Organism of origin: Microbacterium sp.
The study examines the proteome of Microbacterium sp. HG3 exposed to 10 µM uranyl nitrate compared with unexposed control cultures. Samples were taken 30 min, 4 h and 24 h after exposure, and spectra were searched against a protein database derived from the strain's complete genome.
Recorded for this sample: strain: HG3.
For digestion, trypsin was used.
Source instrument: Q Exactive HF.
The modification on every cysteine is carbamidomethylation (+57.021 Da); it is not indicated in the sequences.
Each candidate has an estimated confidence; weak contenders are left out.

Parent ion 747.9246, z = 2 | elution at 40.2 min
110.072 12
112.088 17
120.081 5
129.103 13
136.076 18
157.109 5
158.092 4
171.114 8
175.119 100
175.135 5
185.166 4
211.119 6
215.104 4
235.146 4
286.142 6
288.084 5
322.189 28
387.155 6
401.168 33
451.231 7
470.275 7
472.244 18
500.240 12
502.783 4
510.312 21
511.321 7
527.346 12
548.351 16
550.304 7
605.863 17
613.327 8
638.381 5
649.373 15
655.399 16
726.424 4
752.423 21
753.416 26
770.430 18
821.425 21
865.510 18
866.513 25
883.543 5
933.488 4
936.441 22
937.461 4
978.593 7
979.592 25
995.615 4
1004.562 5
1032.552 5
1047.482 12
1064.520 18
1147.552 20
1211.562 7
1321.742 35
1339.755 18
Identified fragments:
175.119  y1
527.346  y4
655.399  y5
995.615  y8
171.114  b2
286.142  b3
401.168  b4
500.240  b5
613.327  b6
157.109  y1-H2O
158.092  y1-NH3
510.312  y4-NH3
638.381  y5-NH3
752.423  y6-NH3
865.510  y7-NH3
978.593  y8-NH3
472.244  a5
288.084  int. GDD
387.155  int. GDDV
112.088  immonium R-NH3
Peptide candidates:
  LGDDVLLNQPVRR (secure)
Elemental formula: C64H111N21O20
Calculated mass: 1493.8314 Da
Precursor error: +2.2 ppm
Share of listed intensity explained: 42%
Cleavages seen: 8 of 12
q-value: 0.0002
Observed mass: 1493.835 Da
Order not fixed by the main ion series: L1-G2, L7-N8, P10-R12